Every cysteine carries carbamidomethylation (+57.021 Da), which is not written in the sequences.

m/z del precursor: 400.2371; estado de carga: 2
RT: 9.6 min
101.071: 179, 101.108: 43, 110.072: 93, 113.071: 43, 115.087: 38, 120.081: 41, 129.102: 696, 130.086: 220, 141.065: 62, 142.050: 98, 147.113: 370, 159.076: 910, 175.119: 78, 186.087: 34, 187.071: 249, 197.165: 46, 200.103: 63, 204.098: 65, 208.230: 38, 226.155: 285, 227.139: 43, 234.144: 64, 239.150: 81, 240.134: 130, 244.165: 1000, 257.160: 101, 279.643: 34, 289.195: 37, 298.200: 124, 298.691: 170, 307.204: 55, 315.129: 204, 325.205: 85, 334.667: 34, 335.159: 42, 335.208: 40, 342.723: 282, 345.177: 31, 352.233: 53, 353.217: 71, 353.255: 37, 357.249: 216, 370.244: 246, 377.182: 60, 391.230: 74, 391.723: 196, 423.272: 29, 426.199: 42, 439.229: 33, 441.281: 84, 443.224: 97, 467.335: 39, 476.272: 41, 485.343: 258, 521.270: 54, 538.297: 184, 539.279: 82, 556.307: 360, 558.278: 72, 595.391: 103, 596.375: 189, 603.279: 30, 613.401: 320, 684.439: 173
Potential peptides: {"EGQKLPK": "45%", "EGQKIPK": "45%"}
These differ only by I and L, which have the same mass.
Fragment ions (first sequence):
| m/z | ion |
|---|---|
| 101.071 | imm(Q) |
| 101.108 | imm(K) |
| 129.102 | y1-H2O |
| 130.086 | y1-NH3 |
| 147.113 | y1 |
| 159.076 | a2 |
| 186.087 | int. GQ |
| 187.071 | b2 |
| 226.155 | y2-H2O |
| 227.139 | y2-NH3 |
| 244.165 | y2 |
| 257.160 | int. QK |
| 298.691 | y5-NH3^2 |
| 307.204 | y5^2 |
| 315.129 | b3 |
| 357.249 | y3 |
| 370.244 | int. QKL |
| 391.230 | precursor-H2O^2 |
| 391.723 | precursor-NH3^2 |
| 426.199 | b4-NH3 |
| 443.224 | b4 |
| 467.335 | y4-H2O |
| 485.343 | y4 |
| 538.297 | b5-H2O |
| 539.279 | b5-NH3 |
| 556.307 | b5 |
| 596.375 | y5-NH3 |
| 613.401 | y5 |

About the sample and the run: The analysed material came from Homo sapiens. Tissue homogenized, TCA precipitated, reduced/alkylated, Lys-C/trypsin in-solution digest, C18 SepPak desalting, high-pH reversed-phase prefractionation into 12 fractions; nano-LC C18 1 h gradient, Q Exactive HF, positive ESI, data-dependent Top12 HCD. The sample: material: right atrium biopsy; clinical group: mitral valve regurgitation; fraction: 11. Peptides were generated by digestion with trypsin. MS/MS fragmentation: HCD.